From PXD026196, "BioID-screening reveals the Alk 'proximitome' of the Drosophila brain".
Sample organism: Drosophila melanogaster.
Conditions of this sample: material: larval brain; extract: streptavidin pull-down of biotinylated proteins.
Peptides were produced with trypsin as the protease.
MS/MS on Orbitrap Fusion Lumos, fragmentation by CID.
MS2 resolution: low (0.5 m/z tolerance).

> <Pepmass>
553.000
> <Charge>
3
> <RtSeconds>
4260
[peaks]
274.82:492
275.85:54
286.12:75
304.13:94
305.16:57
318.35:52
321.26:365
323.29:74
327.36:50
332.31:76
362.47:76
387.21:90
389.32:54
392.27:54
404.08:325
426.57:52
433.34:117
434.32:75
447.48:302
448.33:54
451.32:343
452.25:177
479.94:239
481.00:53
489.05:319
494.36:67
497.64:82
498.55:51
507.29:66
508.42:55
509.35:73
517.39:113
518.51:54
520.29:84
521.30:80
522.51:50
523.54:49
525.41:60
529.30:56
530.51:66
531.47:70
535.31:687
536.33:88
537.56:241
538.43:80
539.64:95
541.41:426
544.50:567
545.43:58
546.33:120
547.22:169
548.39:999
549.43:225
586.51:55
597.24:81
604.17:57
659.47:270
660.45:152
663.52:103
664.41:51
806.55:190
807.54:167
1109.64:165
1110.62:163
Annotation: 451.32 y1, 548.39 y2, 274.82 y2^2, 663.52 y3, 332.31 y3^2, 433.34 b1, 546.33 b2, 659.47 b3, 806.55 b4, 404.08 b4^2, 447.48 b5^2, 497.64 b6^2, 1109.64 b7, 531.47 y2-NH3, 529.30 b2-NH3, 489.05 b6-H2O^2, 549.43 y2 M+1, 660.45 b3 M+1, 664.41 y3 M+1
Match: [TMTpro]-QLLFSTDPK[TMTpro]
P(correct): 99%
Chemical formula: C64[13C]14H127N13[15N]4O21; Theoretical neutral mass: 1655.9744 Da; Intensity explained: 45%; Cleavages seen: 8 of 8